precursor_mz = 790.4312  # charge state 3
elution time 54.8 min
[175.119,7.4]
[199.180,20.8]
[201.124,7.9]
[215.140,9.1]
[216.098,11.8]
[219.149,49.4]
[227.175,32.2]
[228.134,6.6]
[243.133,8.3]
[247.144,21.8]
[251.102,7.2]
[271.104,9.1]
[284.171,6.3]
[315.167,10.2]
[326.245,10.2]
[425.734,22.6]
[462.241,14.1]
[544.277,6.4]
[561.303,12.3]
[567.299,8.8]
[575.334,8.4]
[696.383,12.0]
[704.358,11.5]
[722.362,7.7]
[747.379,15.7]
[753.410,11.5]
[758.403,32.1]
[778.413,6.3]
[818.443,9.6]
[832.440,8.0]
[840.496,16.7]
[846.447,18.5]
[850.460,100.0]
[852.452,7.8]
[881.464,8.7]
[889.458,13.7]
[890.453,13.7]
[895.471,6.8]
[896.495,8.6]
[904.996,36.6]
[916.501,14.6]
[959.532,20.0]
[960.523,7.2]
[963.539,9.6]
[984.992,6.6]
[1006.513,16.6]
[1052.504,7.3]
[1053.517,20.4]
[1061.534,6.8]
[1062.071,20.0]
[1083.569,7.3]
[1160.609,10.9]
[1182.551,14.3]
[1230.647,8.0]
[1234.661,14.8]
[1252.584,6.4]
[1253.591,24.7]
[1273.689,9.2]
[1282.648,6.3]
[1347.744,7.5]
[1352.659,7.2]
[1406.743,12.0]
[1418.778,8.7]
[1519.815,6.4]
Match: FVTNVPGVHAIGDVIPGPMLAHK
Certainty: almost certain, 99%
PTMs: none | Theoretical neutral mass: 2368.2726 Da | Precursor error: -0.3 ppm | Intensity explained: 46% | Cleavages seen: 10 of 22 | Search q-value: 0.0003 | Order taken from the database: F1-V2, T3-V5, P6-H9, G12-V14, P18-A21, H22-K23
Peak labels:
mz,ion
284.171,y_2
696.383,y_6
753.410,y_7
850.460,y_8
425.734,y_8++
963.539,y_9
1234.661,y_12
1347.744,y_13
1418.778,y_14
904.996,y_18++
1062.071,y_21++
247.144,b_2
561.303,b_5
1406.743,b_14
1519.815,b_15
1160.609,y_11-NH3
544.277,b_5-NH3
219.149,a_2
201.124,VT internal
216.098,TN internal
315.167,VTN internal
567.299,PGPMLA internal
575.334,PGVHAI internal

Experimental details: Protein cleavage by trypsin. The instrument was Q Exactive HF.